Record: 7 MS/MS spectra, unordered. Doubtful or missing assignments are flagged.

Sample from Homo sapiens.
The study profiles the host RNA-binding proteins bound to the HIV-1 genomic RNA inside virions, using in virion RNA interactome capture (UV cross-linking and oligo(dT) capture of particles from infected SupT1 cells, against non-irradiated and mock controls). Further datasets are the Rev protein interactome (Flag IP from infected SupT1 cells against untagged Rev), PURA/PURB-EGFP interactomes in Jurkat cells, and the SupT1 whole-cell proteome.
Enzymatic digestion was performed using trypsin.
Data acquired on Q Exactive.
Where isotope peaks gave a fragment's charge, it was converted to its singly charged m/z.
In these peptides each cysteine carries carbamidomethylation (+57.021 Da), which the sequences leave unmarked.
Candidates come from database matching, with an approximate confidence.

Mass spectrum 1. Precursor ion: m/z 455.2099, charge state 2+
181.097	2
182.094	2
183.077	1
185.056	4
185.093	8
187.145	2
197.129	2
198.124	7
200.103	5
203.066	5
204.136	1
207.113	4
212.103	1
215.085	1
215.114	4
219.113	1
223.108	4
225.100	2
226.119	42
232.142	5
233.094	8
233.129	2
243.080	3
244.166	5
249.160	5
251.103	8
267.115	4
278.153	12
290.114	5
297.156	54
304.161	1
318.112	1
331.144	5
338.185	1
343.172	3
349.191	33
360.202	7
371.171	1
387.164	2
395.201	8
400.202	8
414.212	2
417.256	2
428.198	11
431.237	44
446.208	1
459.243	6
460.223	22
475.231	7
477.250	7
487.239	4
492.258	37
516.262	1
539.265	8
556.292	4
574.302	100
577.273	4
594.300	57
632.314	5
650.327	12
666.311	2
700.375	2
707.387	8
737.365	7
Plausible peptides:
- GDYPQAMK	probable
Mods: none; Formula: C39H60N10O13S; Explained intensity: 40%
Assigned peaks:
mz,ion
574.302,y5
297.156,internal PQA
349.191,y3
460.223,y4-NH3
278.153,y2
428.198,internal PQAM
477.250,y4
737.365,y6
331.144,internal QAM
446.208,parent-H2O²⁺
318.112,b3-H2O

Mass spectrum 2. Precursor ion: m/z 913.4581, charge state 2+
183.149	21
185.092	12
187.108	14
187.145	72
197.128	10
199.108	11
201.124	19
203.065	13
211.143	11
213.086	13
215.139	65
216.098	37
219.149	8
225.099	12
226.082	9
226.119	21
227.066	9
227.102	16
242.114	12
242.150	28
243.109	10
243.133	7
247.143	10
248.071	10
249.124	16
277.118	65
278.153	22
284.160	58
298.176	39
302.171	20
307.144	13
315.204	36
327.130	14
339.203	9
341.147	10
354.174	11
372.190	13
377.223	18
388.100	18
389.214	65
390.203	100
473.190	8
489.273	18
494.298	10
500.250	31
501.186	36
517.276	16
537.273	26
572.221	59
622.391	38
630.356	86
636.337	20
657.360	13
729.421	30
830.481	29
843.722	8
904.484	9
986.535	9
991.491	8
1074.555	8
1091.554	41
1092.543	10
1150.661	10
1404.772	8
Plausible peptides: not identified

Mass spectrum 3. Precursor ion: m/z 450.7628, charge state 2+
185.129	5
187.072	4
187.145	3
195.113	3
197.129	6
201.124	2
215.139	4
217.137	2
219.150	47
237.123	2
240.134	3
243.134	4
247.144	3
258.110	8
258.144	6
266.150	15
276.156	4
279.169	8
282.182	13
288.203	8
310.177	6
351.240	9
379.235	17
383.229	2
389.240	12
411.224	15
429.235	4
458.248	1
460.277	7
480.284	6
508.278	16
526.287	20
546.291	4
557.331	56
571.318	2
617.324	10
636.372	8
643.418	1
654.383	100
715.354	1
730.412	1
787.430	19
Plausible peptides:
- FVPPALEK	probable
Mods: none; Formula: C44H69N9O11; Explained intensity: 75%
Assigned peaks:
mz,ion
654.383,y6
557.331,y5
219.150,a2
379.235,internal PPAL
508.278,internal PPALE
411.224,internal PALE
266.150,internal PPA
282.182,internal PAL
389.240,y3
279.169,y5²⁺
636.372,y6-H2O
460.277,y4
258.144,y2-H2O
197.129,internal VP
185.129,internal AL
276.156,y2
215.139,internal LE-CO
243.134,internal LE
247.144,b2
195.113,internal PP

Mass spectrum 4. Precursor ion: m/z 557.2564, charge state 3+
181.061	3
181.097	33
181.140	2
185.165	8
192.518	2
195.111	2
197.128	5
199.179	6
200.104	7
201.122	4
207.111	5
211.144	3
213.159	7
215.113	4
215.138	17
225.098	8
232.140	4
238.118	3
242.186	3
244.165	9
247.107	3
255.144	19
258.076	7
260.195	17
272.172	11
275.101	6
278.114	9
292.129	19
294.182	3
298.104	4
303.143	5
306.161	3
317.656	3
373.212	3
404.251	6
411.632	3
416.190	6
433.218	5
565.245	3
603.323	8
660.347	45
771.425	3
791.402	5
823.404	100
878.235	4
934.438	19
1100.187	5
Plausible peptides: unassigned

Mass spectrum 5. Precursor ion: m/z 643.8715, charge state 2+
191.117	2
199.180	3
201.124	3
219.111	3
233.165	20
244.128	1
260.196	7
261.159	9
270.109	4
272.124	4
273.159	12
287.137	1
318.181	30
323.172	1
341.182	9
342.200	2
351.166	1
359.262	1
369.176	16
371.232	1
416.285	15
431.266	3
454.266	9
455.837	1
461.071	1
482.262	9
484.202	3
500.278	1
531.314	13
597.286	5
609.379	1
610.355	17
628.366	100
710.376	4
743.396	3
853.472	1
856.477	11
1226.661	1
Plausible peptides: unidentified

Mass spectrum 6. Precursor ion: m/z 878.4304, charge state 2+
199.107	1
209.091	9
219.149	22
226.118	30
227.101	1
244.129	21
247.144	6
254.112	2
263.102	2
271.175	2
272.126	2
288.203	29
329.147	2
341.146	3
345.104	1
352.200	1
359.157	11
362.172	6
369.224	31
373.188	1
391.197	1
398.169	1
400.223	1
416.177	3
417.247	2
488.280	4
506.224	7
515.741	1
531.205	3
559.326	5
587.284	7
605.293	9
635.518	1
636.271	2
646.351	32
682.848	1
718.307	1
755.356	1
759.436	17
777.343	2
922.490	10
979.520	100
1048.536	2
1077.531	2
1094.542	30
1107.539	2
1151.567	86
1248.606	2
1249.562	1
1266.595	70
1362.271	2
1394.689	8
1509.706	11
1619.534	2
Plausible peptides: unknown

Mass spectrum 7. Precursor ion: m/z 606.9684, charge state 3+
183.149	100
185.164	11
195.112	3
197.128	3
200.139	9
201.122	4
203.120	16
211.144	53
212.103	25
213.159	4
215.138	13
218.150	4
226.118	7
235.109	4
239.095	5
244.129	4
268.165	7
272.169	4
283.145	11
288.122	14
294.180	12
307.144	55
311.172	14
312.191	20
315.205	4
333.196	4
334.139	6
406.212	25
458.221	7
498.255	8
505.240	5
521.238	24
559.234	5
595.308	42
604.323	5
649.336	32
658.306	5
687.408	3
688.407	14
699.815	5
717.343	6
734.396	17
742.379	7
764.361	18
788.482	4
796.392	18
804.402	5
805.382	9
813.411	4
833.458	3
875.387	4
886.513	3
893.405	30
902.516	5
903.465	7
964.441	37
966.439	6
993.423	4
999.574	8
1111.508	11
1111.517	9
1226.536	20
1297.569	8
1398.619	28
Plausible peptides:
- EEAFTDLSLAFPPPER	outside chance
Assigned peaks:
mz,ion
595.308,y5
893.405,b8
796.392,y7-NH3
742.379,y6
813.411,y7
875.387,b8-H2O